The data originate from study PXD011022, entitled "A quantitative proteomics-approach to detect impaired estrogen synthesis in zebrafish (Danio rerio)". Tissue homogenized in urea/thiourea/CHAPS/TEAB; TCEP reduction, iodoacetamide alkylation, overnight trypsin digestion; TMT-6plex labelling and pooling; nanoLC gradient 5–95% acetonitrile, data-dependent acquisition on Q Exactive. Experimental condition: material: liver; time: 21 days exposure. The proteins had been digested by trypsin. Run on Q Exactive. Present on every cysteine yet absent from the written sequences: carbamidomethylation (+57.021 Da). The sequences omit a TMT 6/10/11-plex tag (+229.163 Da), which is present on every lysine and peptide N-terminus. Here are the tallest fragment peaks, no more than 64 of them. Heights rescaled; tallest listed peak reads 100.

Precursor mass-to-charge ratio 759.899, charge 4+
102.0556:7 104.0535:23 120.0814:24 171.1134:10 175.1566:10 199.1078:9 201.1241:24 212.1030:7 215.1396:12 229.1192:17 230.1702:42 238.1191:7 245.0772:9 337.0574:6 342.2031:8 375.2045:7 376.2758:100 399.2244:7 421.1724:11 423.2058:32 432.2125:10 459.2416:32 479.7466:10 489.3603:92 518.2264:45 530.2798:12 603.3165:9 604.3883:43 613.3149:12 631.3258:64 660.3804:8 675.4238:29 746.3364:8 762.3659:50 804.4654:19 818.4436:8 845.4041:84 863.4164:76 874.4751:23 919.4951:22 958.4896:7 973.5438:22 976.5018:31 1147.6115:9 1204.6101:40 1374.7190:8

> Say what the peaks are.
376.2758 y1, 489.3603 y2, 604.3883 y3, 675.4238 y4, 804.4654 y5, 919.4951 y6, 1147.6115 y8, 459.2416 b2, 530.2798 b3, 631.3258 b4, 762.3659 b5, 863.4164 b6, 976.5018 b7, 1204.6101 b9, 1374.7190 b11, 613.3149 b4-H2O, 845.4041 b6-H2O, 958.4896 b7-H2O, 171.1134 int(IG), 199.1078 int(PT), 201.1241 int(LD-CO), 215.1396 int(TI), 229.1192 int(LD), 245.0772 int(DE), 342.2031 int(ILD), 399.2244 int(LDIG), 421.1724 int(TGFD), 518.2264 int(PTGFD), 102.0556 immonium E, 104.0535 immonium M, 120.0814 immonium F, 230.1702 cleaved tag

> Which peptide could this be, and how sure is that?
NDATMTILDIGLPTGFDIDEADLK (99%)

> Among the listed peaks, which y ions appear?
y1, y2, y3, y4, y5, y6 and y8.

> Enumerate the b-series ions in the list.
b2, b3, b4, b5, b6, b7, b9 and b11.

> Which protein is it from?
Complement C3 (c3a.2, Q3MU74), residues 1385 to 1408; it is shared, with other genes numbering 1.